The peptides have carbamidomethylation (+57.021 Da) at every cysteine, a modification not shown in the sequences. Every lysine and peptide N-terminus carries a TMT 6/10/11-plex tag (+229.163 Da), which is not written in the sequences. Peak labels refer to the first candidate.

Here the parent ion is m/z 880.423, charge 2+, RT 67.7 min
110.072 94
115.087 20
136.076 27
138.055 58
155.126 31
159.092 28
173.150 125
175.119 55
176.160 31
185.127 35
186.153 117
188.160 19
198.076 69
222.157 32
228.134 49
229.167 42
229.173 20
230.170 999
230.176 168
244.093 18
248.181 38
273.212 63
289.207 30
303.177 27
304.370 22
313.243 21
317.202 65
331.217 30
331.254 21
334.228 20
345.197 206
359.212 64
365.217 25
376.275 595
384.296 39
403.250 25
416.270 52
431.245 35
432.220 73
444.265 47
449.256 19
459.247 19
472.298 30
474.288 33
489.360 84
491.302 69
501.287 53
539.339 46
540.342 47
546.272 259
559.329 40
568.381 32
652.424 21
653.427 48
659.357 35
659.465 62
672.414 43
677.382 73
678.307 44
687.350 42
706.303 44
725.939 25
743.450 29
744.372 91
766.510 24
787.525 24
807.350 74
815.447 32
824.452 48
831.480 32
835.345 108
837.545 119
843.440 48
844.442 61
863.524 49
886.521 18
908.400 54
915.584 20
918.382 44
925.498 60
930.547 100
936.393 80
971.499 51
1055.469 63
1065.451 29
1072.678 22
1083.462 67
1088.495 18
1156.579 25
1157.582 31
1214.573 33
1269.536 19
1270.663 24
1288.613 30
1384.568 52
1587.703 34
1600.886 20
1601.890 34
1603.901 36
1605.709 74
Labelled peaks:
376.275  y1
491.302  y2
677.382  y3
824.452  y4
925.498  y5
1214.573  y7
317.202  b1
431.245  b2
546.272  b3
706.303  b4
835.345  b5
936.393  b6
1083.462  b7
1269.536  b8
1384.568  b9
918.382  b6-H2O
1065.451  b7-H2O
289.207  a1
403.250  a2
678.307  a4
807.350  a5
908.400  a6
1055.469  a7
159.092  immonium W
230.170  whole tag
Best match: SNDCETFWDK, probability 0.99
Formula: C71[13C]8H116N16[15N]2O25S
Bond coverage: 9 of 9
From protein: C-type mannose receptor 2 (MRC2, Q9UBG0)
Protein positions: 232-241
Species: Homo sapiens
Precursor neutral mass: 1758.831 Da
Order not fixed by the main ion series: none

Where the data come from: Sample: Homo sapiens. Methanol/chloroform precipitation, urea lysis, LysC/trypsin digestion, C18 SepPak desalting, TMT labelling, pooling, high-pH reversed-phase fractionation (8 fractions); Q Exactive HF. Sample details: run type: fraction series; material: cells; fraction: 3. Digest: trypsin. The fragmentation method was HCD, and the measurements were made on Q Exactive HF.